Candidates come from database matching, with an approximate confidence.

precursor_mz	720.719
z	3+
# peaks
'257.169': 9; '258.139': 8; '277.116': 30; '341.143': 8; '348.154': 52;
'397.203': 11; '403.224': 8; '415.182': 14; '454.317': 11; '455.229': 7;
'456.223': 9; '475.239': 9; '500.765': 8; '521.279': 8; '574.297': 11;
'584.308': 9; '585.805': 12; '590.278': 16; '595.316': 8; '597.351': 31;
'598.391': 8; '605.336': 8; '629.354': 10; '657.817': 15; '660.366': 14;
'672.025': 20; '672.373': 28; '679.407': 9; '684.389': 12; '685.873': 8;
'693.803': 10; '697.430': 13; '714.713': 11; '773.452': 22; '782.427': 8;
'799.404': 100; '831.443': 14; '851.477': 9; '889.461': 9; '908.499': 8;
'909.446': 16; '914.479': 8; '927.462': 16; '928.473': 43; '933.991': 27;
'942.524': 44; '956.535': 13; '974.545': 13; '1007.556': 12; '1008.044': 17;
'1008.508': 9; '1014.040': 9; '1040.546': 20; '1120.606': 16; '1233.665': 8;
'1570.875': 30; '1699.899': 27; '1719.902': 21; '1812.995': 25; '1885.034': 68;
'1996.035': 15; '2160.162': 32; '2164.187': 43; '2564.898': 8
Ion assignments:
277.116 b2
348.154 b3
455.229 y7-H2O(2+)
585.805 y9-NH3(2+)
590.278 b5
597.351 y4
672.373 b12-H2O(2+)
714.713 precursor-H2O(3+)
799.404 y6
909.446 y7-H2O
927.462 y7
933.991 b16(2+)
942.524 y16(2+)
1040.546 y8
1120.606 b10
1233.665 b11
1570.875 y13
1699.899 y14
1719.902 b15
1812.995 y15
1996.035 b17-H2O
Best candidate: FEALEKIAAFLQSDRFFK, 0.99
Elemental formula: C103H154N24O27
Theoretical neutral mass: 2159.1415 Da
Matched intensity: 48%
Backbone bonds with an ion: 10 of 17
Protein: Glutathione S-transferase Mu 5 (Gstm5, P48774)
Observed mass: 2159.135 Da
Order not shown by the fragments: F1-E2, K6-F10, S13-D14, F17-K18

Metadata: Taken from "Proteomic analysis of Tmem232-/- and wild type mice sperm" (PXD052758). The sample was taken from Mus musculus. Sample conditions: material: sperm from caudal epididymis; time: 8 weeks old; multiplexed genotypes: Tmem232 knockout and wild type. The protease used was trypsin. Spectra from timsTOF Pro. Where isotope peaks gave a fragment's charge, it was converted to its singly charged m/z.